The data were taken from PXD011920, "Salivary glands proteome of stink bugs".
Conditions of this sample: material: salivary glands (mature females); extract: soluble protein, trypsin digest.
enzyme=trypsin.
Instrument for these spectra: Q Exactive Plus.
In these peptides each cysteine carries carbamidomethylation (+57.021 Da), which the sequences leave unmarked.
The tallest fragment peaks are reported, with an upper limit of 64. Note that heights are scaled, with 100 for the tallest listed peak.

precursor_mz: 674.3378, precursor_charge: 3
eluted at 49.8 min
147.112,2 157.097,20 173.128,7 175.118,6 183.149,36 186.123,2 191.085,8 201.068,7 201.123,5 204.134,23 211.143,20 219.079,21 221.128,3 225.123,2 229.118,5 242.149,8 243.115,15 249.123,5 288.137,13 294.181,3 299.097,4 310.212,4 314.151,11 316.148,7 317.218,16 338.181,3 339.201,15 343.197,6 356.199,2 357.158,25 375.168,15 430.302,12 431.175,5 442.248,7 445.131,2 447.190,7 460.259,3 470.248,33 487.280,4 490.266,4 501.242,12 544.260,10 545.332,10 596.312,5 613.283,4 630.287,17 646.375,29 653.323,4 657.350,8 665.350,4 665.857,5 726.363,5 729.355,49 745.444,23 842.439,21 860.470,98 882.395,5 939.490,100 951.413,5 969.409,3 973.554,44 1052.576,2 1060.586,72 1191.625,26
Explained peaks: 175.118 -> y1 +R, 338.181 -> y2 +Y, 501.242 -> y3 +Y, 630.287 -> y4 +E, 729.355 -> y5 +V, 842.439 -> y6 +I, 939.490 -> y7 +P, 470.248 -> y7(2+), 1052.576 -> y8 +L, 242.149 -> b2 +IQ, 343.197 -> b3 +T, 490.266 -> b4 +F, 653.323 -> b5 +Y, 882.395 -> b7 +ND, 225.123 -> b2-17, 951.413 -> b8-18, 310.212 -> internal PIV, 316.148 -> internal DSL
Proposed sequence: IQTFYNDSLPIVEYYR 99%
Monoisotopic mass: 2019.9942 Da | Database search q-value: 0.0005
Probably co-isolated: GVMSIDVTDLLGK, 2+, precursor 674.36. Ions: 147.112 -> y1, 157.097 -> b2, 204.134 -> y2, 288.137 -> b3, 317.218 -> y3, 375.168 -> b4, 430.302 -> y4, 545.332 -> y5, 646.375 -> y6, 745.444 -> y7, 860.470 -> y8, 973.554 -> y9, 1060.586 -> y10, 1191.625 -> y11